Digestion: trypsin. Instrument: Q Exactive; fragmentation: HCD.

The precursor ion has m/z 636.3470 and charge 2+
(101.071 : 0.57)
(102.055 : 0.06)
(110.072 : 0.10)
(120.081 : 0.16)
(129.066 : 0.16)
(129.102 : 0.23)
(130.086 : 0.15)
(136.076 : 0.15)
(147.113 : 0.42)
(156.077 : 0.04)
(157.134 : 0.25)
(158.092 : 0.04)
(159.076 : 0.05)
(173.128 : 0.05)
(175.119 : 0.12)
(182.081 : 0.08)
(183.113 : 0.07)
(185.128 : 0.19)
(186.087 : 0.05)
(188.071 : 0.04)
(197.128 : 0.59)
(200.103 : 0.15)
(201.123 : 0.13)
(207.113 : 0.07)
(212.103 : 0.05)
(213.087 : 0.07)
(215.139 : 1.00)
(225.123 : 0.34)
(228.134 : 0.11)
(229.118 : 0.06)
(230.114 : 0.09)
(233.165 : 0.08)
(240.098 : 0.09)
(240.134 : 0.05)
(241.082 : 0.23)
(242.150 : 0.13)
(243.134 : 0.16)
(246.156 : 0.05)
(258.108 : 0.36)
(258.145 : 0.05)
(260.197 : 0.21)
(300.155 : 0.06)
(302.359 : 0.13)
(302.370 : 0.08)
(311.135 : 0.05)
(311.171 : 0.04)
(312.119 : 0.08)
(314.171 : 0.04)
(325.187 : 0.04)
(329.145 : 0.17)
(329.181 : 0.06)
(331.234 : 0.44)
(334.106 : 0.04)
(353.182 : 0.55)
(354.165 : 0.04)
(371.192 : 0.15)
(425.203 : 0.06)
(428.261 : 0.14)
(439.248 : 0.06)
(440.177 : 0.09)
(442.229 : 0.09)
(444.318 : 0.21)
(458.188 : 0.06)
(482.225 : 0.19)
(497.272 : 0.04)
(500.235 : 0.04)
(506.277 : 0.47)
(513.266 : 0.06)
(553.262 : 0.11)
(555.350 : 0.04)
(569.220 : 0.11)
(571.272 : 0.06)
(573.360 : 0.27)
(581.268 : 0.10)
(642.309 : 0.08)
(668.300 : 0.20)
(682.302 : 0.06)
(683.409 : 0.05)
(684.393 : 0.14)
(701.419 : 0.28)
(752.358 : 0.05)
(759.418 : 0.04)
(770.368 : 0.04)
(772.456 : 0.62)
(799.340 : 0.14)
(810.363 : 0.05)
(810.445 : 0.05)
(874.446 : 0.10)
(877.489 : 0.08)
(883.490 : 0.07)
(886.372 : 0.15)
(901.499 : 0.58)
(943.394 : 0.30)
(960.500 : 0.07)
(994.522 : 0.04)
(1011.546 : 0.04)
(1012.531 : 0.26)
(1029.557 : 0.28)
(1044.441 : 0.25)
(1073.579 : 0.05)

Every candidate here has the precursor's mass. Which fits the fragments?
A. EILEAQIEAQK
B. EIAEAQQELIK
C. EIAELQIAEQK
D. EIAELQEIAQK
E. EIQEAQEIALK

E
Tally of matched b and y ions: 3 for A, 7 for B, 4 for C, 4 for D and 13 for E.

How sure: 0.99
Identified fragments: 101.071 immonium Q | 102.055 a(1) | 129.102 y(1)-H2O | 130.086 y(1)-NH3 | 147.113 y(1) | 157.134 int. IA-CO | 185.128 int. IA | 200.103 int. AQ | 215.139 a(2) | 225.123 b(2)-H2O | 230.114 int. QE-CO | 240.098 int. QE-H2O | 242.150 int. IQ | 243.134 b(2) | 258.108 int. QE | 260.197 y(2) | 311.135 int. QEA-H2O | 314.171 int. EIA | 329.145 int. QEA | 331.234 y(3) | 353.182 b(3)-H2O | 354.165 b(3)-NH3 | 371.192 b(3) | 442.229 int. IQEA | 444.318 y(4) | 458.188 int. EAQE | 482.225 b(4)-H2O | 500.235 b(4) | 506.277 y(9)-H2O 2+ | 553.262 b(5)-H2O | 555.350 y(5)-H2O | 571.272 b(5) | 573.360 y(5) | 682.302 b(6)-NH3 | 683.409 y(6)-H2O | 684.393 y(6)-NH3 | 701.419 y(6) | 772.456 y(7) | 810.363 b(7)-H2O | 883.490 y(8)-H2O | 901.499 y(8) | 1011.546 y(9)-H2O | 1012.531 y(9)-NH3 | 1029.557 y(9)